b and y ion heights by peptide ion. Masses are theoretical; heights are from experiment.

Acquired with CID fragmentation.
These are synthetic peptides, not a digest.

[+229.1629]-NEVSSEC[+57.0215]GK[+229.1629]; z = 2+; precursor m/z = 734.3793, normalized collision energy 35
344.213, 23 [b1]
361.689, 2 [y4^2]
376.276, 10 [y1]
433.297, 19 [y2]
473.256, 90 [b2]
498.255, 2 [y7^2]
562.776, 3 [y8^2]
572.324, 53 [b3]
593.328, 49 [y3]
659.356, 26 [b4]
722.370, 20 [y4]
746.388, 9 [b5]
809.402, 35 [y5]
875.431, 33 [b6]
896.435, 100 [y6]
995.503, 67 [y7]
1035.461, 13 [b7]
1092.483, 8 [b8]
1124.546, 20 [y8]

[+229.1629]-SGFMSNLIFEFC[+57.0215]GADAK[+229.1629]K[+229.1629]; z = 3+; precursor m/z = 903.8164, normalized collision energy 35
317.202, 2 [b1]
367.270, 2 [y2^2]
374.224, 6 [b2]
376.276, 31 [y1]
402.789, 100 [y3^2]
460.302, 5 [y4^2]
495.821, 5 [y5^2]
521.292, 21 [b3]
524.332, 18 [y6^2]
604.347, 19 [y7^2]
652.333, 29 [b4]
677.881, 50 [y8^2]
733.534, 22 [y2]
739.365, 16 [b5]
742.403, 14 [y9^2]
804.571, 48 [y3]
815.937, 38 [y10^2]
853.408, 62 [b6]
872.479, 65 [y11^2]
919.598, 20 [y4]
929.021, 12 [y12^2]
966.492, 59 [b7]
986.042, 10 [y13^2]
990.635, 8 [y5]
1029.558, 22 [y14^2]
1047.656, 38 [y6]
1079.576, 50 [b8]
1095.079, 12 [y15^2]
1167.587, 32 [b17^2]
1168.613, 18 [y16^2]
1197.124, 19 [y17^2]
1207.687, 32 [y7]
1226.644, 12 [b9]
1354.755, 16 [y8]
1355.687, 34 [b10]
1483.798, 10 [y9]
1502.755, 9 [b11]
1630.866, 14 [y10]
1662.786, 1 [b12]
1719.807, 2 [b13]
1743.950, 1 [y11]
1790.844, 2 [b14]
1905.871, 20 [b15]
1976.908, 1 [b16]

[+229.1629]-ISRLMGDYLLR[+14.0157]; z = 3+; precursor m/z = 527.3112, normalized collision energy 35
189.135, 16 [y1]
293.697, 10 [b3^2]
302.219, 4 [y2]
343.254, 6 [b1]
350.239, 2 [b4^2]
415.303, 10 [y3]
430.286, 4 [b2]
441.231, 2 [y7^2]
444.270, 4 [b6^2]
497.773, 3 [y8^2]
501.784, 100 [b7^2]
575.824, 2 [y9^2]
578.366, 58 [y4]
583.315, 19 [b8^2]
586.387, 1 [b3]
619.340, 9 [y10^2]
639.858, 71 [b9^2]
693.393, 7 [y5]
696.400, 57 [b10^2]
750.414, 24 [y6]
881.455, 7 [y7]
994.539, 6 [y8]
1165.624, 2 [b8]
1278.708, 3 [b9]

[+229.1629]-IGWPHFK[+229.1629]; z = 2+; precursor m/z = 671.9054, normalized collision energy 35
343.254, 11 [b1]
376.276, 15 [y1]
379.232, 3 [y4^2]
400.276, 20 [b2]
500.782, 2 [y6^2]
523.344, 27 [y2]
586.355, 60 [b3]
660.403, 9 [y3]
683.408, 1 [b4]
757.456, 100 [y4]
820.467, 11 [b5]
943.535, 4 [y5]
967.535, 7 [b6]
1000.557, 23 [y6]

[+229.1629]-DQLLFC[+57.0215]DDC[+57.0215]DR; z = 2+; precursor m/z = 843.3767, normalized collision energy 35
290.146, 2 [y2]
345.197, 39 [b1]
450.177, 82 [y3]
473.256, 40 [b2]
550.710, 1 [y8^2]
565.203, 92 [y4]
586.340, 56 [b3]
671.282, 16 [y10^2]
680.230, 10 [y5]
699.424, 83 [b4]
846.492, 13 [b5]
987.329, 48 [y7]
1006.523, 11 [b6]
1100.414, 38 [y8]
1121.550, 100 [b7]
1213.498, 19 [y9]
1236.577, 80 [b8]
1341.556, 22 [y10]
1396.607, 4 [b9]
1511.634, 41 [b10]

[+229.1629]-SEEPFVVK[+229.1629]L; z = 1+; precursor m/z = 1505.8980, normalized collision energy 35
446.245, 4 [b2]
489.360, 10 [y2]
575.287, 18 [b3]
588.428, 14 [y3]
672.340, 6 [b4]
687.497, 8 [y4]
819.409, 28 [b5]
834.565, 1 [y5]
918.477, 53 [b6]
931.618, 69 [y6]
1017.545, 54 [b7]
1060.660, 15 [y7]
1189.703, 10 [y8]
1374.803, 100 [b8]

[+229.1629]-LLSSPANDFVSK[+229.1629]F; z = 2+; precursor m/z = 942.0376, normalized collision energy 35
343.254, 24 [b1]
456.338, 18 [b2]
486.274, 4 [y6^2]
523.344, 6 [y2]
543.370, 21 [b3]
610.376, 15 [y3]
627.340, 3 [y9^2]
630.402, 33 [b4]
670.856, 2 [y10^2]
709.445, 10 [y4]
714.372, 3 [y11^2]
727.455, 3 [b5]
770.914, 4 [y12^2]
798.492, 8 [b6]
856.513, 36 [y5]
859.498, 100 [b12^2]
912.535, 26 [b7]
971.540, 4 [y6]
1027.562, 24 [b8]
1085.583, 8 [y7]
1156.620, 2 [y8]
1174.631, 6 [b9]
1253.673, 33 [y9]
1273.699, 7 [b10]
1340.705, 12 [y10]
1360.731, 3 [b11]
1427.737, 13 [y11]
1540.821, 20 [y12]

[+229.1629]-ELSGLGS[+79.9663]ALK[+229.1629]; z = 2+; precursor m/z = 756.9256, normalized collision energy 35
359.213, 11 [b1]
376.276, 57 [y1]
472.297, 16 [b2]
489.360, 20 [y2]
521.281, 2 [y8^2]
559.329, 13 [b3]
560.397, 67 [y3]
577.823, 5 [y9^2]
616.350, 7 [b4]
727.395, 25 [y4]
729.434, 100 [b5]
784.417, 4 [y5]
786.456, 9 [b6]
897.501, 2 [y6]
953.454, 3 [b7]
954.522, 16 [y7]
1024.491, 5 [b8]
1041.554, 12 [y8]
1137.575, 34 [b9]
1154.638, 13 [y9]